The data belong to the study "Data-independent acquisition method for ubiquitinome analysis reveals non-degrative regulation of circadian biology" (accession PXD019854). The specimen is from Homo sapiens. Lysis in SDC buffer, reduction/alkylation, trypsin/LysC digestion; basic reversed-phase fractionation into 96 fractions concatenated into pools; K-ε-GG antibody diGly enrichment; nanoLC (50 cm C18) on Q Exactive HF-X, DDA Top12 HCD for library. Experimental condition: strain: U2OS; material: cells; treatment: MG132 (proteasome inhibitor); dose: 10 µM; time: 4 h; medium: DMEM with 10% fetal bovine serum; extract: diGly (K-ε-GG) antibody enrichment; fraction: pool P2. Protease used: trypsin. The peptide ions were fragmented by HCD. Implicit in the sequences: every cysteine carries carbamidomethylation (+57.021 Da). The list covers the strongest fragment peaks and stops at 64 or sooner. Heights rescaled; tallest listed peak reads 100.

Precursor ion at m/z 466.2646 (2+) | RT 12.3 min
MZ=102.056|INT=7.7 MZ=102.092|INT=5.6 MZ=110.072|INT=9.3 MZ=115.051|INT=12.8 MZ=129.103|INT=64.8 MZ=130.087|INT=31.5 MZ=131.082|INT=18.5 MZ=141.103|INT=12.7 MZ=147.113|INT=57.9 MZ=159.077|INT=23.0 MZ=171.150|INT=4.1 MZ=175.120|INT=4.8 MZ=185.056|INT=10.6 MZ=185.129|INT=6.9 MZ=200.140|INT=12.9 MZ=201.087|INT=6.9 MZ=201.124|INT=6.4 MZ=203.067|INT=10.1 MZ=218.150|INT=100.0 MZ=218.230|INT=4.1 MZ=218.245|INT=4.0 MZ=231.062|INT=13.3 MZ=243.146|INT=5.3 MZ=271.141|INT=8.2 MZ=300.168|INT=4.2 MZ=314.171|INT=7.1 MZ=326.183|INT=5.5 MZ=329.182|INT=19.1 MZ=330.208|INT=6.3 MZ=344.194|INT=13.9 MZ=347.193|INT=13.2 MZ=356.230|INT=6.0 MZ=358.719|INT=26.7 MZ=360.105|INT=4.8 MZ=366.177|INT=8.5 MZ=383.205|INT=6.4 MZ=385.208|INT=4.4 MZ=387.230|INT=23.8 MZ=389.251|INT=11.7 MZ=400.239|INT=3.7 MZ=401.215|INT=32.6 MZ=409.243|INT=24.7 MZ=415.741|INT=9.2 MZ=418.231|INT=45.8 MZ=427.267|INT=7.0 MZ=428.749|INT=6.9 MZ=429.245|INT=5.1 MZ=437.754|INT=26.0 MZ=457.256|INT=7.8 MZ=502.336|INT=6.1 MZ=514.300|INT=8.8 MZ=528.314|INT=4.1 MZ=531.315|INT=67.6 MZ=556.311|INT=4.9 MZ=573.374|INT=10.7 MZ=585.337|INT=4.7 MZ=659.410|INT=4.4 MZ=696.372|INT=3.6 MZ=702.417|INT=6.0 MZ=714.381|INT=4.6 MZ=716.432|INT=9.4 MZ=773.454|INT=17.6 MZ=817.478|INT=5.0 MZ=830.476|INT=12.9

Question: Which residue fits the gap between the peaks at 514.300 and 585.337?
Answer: Difference 71.037, in line with alanine (A) (residue mass 71.037).

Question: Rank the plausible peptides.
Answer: TGK[GG]LAEAK
P(correct): 99%

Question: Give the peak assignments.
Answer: [(102.056, "immonium E"), (129.103, "y1-H2O"), (130.087, "y1-NH3"), (131.082, "a2"), (147.113, "y1"), (159.077, "b2"), (185.129, "int LA"), (200.140, "y2-H2O"), (201.087, "int AE"), (201.124, "y2-NH3"), (218.150, "y2"), (300.168, "int GK[GG]"), (314.171, "int LAE"), (329.182, "y3-H2O"), (347.193, "y3"), (356.230, "int K[GG]L"), (383.205, "b3-H2O"), (385.208, "int LAEA"), (387.230, "y6²⁺"), (401.215, "b3"), (415.741, "y7²⁺"), (418.231, "y4"), (427.267, "int K[GG]LA"), (457.256, "prec-H2O²⁺"), (514.300, "b4"), (531.315, "y5"), (556.311, "int K[GG]LAE"), (585.337, "b5"), (696.372, "b6-H2O"), (714.381, "b6"), (773.454, "y6"), (830.476, "y7")]

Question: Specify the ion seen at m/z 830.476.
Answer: Ion: y7. m/z: 830.476. Corresponds to the last 7 residues (GKLAEAK), charge 1+.